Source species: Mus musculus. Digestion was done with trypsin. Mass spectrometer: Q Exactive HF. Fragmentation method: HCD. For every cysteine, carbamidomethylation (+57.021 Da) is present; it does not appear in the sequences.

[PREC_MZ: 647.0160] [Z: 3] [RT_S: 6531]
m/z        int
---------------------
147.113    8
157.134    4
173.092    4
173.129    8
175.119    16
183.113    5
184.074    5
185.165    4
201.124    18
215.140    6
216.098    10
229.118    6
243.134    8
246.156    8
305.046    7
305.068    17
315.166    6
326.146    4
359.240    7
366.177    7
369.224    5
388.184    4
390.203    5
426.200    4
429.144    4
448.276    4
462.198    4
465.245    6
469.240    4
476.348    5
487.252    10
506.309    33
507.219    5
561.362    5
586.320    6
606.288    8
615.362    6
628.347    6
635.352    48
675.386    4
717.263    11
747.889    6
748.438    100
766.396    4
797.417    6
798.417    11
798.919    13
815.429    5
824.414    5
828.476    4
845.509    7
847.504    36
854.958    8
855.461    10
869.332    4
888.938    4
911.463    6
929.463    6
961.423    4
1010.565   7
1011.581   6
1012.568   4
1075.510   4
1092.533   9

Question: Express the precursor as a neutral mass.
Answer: 1938.026 Da = 3 × (m/z − 1.00728).

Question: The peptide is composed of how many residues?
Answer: Residues: 18.

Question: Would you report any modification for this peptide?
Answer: None.

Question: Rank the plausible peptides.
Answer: {"ATSQVVAGTNYVIEFIAR": 0.99}

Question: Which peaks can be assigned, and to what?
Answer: 173.092 -> b2, 175.119 -> y1, 215.140 -> internal-IE-CO, 216.098 -> internal-SQ, 243.134 -> internal-IE, 246.156 -> y2, 315.166 -> internal-SQV, 359.240 -> y3, 388.184 -> b4, 390.203 -> internal-IEF, 469.240 -> b5-H2O, 487.252 -> b5, 506.309 -> y4, 586.320 -> b6, 635.352 -> y5, 748.438 -> y6, 797.417 -> b9-H2O, 815.429 -> b9, 847.504 -> y7, 911.463 -> b10-H2O, 929.463 -> b10, 1010.565 -> y8, 1075.510 -> b11-NH3, 1092.533 -> b11

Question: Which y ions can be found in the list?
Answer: y1, y2, y3, y4, y5, y6, y7 and y8.

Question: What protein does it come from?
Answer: HMW kininogen-II (Kng2, Q6S9I3), residues 306 to 323.

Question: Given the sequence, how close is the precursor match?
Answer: The theoretical value, m/z 647.0143, yields a relative error of +2.6 ppm.